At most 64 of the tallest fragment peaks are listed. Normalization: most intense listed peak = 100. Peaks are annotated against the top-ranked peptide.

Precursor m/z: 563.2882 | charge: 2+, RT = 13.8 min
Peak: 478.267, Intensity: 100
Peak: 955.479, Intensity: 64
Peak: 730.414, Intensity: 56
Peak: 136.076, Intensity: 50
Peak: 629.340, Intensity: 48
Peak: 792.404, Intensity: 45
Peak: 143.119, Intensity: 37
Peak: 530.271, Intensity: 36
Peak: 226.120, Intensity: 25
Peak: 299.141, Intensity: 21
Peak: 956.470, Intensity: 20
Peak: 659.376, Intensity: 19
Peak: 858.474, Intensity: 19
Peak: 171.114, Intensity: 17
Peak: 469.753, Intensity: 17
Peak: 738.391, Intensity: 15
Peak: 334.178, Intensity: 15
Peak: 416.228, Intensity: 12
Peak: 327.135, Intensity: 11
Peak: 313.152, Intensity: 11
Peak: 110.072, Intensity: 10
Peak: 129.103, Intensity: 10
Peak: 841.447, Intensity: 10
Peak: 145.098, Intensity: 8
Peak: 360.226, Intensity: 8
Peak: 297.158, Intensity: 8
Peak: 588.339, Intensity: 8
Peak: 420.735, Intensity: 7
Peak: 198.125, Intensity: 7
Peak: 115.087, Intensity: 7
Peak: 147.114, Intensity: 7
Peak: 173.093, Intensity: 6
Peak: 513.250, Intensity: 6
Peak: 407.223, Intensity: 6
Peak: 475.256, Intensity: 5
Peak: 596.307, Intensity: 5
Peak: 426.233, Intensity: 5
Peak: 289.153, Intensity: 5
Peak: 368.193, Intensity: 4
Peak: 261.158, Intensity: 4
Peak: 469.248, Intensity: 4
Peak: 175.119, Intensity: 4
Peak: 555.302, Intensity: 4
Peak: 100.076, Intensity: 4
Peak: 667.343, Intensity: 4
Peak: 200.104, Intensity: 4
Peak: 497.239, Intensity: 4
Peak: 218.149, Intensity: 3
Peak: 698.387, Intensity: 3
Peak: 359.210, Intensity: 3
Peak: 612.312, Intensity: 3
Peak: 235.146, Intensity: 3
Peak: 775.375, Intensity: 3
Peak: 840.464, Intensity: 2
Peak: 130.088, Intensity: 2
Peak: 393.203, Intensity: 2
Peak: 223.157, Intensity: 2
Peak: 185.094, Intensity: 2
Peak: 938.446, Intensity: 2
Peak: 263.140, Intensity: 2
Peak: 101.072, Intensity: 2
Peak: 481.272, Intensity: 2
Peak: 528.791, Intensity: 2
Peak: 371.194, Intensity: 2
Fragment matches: y1 +R 175.119, y4 +GPS 416.228, y5 +N 530.271, y6 +V 629.340, y7 +Y 792.404, b2 +AV 171.114, b3 +Y 334.178, b4 +Y 497.239, b5 +V 596.307, y6-NH3 612.312, y7-NH3 775.375, y8-NH3 938.446, a2 143.119, a4 469.248, int. PS 185.094, int. VY-CO 235.146, int. VY 263.140, int. YY-CO 299.141, int. YY 327.135, int. VNGP 368.193, immonium Y 136.076
Putative peptide: AVYYVNGPSR
Reliability: 99%
Theoretical neutral mass: 1124.5615 Da
Precursor mass error: +0.3 ppm
Intensity explained: 39%
Cleavages seen: 6 of 9
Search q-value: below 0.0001
Source protein: Chaperone protein HtpG (htpG, A0A8S0XBU3)
Taxon: Acididesulfobacillus acetoxydans
Measured neutral mass: 1124.562 Da
Stretches of unproven order: A1-V2, G7-S9

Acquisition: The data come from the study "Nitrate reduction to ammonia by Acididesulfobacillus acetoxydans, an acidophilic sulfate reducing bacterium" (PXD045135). This sample is of Acididesulfobacillus acetoxydans origin. Recorded for this sample: strain: DSM 29876; material: cells; medium: anoxic basal medium with glycerol and yeast extract; time: mid-exponential phase; treatment: nitrate as electron acceptor (20 mM nitrate). For digestion, trypsin was used. Instrument: Orbitrap Exploris 480, HCD.